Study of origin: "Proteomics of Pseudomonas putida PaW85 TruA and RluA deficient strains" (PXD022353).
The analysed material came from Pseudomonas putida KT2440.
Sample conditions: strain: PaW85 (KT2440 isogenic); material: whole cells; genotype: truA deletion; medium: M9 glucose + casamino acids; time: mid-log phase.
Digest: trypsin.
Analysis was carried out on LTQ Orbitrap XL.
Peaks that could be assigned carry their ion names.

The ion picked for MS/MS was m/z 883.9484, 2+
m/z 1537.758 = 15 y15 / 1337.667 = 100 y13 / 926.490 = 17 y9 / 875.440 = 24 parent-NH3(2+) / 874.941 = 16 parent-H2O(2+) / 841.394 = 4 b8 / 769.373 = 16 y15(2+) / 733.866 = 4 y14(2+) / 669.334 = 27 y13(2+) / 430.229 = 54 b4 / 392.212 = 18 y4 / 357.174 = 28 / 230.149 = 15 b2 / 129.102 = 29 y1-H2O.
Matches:
1. TKAEPQADGSYKVSGTK | very likely
Mods: none
Elemental formula: C75H123N21O28
Calculated mass: 1765.8846 Da
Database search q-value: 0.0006